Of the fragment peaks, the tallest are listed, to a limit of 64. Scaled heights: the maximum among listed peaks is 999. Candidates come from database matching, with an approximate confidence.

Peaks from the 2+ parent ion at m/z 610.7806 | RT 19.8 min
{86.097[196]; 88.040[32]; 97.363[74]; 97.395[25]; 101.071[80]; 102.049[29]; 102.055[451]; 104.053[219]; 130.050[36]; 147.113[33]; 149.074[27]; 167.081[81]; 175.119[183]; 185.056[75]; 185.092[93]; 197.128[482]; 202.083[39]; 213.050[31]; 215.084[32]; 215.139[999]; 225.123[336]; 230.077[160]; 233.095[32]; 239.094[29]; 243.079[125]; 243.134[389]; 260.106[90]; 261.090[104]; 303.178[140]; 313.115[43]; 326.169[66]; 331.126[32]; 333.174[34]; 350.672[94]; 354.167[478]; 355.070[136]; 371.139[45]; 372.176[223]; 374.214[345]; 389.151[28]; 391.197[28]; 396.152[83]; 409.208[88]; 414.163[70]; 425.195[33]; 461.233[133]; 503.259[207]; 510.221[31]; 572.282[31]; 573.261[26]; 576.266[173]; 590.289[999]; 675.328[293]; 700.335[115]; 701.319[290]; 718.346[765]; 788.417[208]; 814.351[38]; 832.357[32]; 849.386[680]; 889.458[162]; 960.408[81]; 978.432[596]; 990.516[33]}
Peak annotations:
- y1, 175.12
- y2, 303.18
- y3, 374.21
- y4, 503.26
- y5, 590.29
- y6, 718.35
- y7, 849.39
- y7^2, 425.20
- y8, 978.43
- b2, 243.13
- b3, 372.18
- y5-H2O, 572.28
- y5-NH3, 573.26
- y6-H2O, 700.34
- y6-NH3, 701.32
- y6-H2O^2, 350.67
- y7-NH3, 832.36
- b2-H2O, 225.12
- b3-H2O, 354.17
- a1, 102.06
- a2, 215.14
- internal EM-CO, 233.10
- internal EM-H2O, 243.08
- internal MQ, 260.11
- internal EM, 261.09
- internal EMQ-H2O, 371.14
- internal EMQ, 389.15
- Imm-L/I, 86.10
- Imm-Q, 101.07
- Imm-M, 104.05
Best candidate: ELEMQSEAQR
Estimated probability: 0.99
Other candidates: n/a
Elemental formula: C48H81N15O20S | Theoretical neutral mass: 1219.5503 Da | Error: -3.0 ppm | Matched intensity: 73% | Bonds covered: 8 of 9 | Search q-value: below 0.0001 | Protein match: Nucleoside-binding protein (Pden_0528, A1AZE6) | Neutral mass: 1219.547 Da
Probable second peptide in the scan: DNTTIVDGAGEK [z=2] - y1 147.11, b2 230.08, b3 331.13, y3 333.17, y5 461.23, y6 576.27, y7 675.33, y8 788.42, y9 889.46, y10 990.52

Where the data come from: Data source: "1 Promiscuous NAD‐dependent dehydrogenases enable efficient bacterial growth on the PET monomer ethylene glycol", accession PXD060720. Origin (species): Paracoccus denitrificans SD1. Sample details: material: cells. Cleaved with trypsin. Acquisition: HCD on Orbitrap Exploris 480.